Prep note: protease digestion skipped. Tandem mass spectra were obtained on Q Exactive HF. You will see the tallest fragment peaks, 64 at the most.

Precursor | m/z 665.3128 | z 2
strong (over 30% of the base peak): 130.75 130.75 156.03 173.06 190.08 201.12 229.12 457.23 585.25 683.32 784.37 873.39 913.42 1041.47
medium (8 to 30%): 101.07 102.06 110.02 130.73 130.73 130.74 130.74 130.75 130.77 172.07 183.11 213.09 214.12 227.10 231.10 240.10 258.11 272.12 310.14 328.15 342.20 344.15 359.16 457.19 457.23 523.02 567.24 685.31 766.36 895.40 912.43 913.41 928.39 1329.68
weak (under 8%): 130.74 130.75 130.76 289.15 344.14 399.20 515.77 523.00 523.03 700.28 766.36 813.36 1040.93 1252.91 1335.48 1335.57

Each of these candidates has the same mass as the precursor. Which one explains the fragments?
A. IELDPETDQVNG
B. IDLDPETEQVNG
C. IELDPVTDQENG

The answer is B. Matched b and y ions per candidate: 4 for A, 10 for B and 1 for C.

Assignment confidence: 0.99
Identified fragments: 190.08: y2+, 1041.47: b9+, 229.12: b2+, 585.25: internal PETEQ, 173.06: y2-NH3+, 683.32: b6+, 457.23: b4+, 201.12: a2+, 913.42: b8+, 784.37: b7+, 873.39: y8+, 359.16: internal TEQ, 227.10: internal PE, 328.15: internal PET, 895.40: b8-H2O+, 457.19: internal PETE, 214.12: internal VN, 258.11: internal EQ, 101.07: immonium Q, 272.12: y3-NH3+, 766.36: b7-H2O+, 310.14: internal PET-H2O, 213.09: internal DP, 240.10: internal EQ-H2O, 231.10: internal ET, 172.07: y2-H2O+, 102.06: immonium E, 342.20: b3+, 344.14: internal DLD, 289.15: y3+, 399.20: y4-H2O+